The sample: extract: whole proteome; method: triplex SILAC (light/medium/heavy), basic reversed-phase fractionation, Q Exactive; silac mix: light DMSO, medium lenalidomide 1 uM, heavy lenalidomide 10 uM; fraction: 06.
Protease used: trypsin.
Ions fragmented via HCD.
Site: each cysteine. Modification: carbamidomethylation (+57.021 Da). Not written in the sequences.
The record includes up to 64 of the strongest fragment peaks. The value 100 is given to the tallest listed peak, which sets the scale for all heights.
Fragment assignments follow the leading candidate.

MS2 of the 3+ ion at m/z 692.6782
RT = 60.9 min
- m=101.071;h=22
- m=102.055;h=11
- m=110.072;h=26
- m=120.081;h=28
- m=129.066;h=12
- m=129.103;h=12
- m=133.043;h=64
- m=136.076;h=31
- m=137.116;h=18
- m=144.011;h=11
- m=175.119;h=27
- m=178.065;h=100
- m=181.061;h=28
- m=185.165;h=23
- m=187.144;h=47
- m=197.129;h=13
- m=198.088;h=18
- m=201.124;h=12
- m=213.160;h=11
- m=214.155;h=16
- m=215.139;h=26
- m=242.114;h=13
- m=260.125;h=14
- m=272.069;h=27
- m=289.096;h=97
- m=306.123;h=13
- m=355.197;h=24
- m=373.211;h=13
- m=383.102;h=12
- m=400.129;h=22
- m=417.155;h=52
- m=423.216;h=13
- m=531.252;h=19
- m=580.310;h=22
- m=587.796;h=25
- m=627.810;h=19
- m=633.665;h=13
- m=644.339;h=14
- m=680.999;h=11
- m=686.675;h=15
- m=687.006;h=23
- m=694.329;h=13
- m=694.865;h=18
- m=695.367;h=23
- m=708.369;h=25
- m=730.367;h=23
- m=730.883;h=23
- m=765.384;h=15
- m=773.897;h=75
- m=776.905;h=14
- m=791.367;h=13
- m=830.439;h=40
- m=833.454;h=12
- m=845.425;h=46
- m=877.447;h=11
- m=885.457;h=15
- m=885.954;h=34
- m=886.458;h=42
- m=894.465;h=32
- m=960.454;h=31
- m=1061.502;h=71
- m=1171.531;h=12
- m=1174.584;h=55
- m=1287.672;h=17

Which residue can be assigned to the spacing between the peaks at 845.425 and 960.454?
The peaks are 115.029 apart, matching aspartate (D) with residue mass 115.027.

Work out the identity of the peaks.
289.096 = b2 | 773.897 = y13(2+) | 1061.502 = y8 | 133.043 = a1 | 1174.584 = y9 | 417.155 = b3 | 187.144 = int(TI-CO) | 845.425 = y6 | 886.458 = y15-NH3(2+) 13C | 830.439 = y14(2+) | 885.954 = y15-NH3(2+) | 894.465 = y15(2+) | 960.454 = y7 | 136.076 = Imm-Y | 272.069 = b2-NH3 | 175.119 = y1 | 110.072 = Imm-H | 215.139 = int(TI) | 708.369 = y5 | 587.796 = y9(2+) | 695.367 = y11(2+) 13C | 687.006 = precursor-NH3(3+) | 101.071 = Imm-Q | 400.129 = b3-NH3 | 580.310 = y4 | 531.252 = y8(2+) | 694.865 = y11(2+) | 1287.672 = y10 | 686.675 = precursor-H2O(3+) | 885.457 = y15-H2O(2+) | 765.384 = y13-NH3(2+) | 644.339 = y10(2+) | 260.125 = int(SAT) | 197.129 = int(TI-H2O) | 373.211 = int(LSAT) | 242.114 = int(SAT-H2O) | 423.216 = y6(2+) | 201.124 = int(LS) | 102.055 = Imm-E

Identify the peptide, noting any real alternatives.
CQQLSATILTDHQYLER (confidence 0.99)

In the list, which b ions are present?
b2 and b3.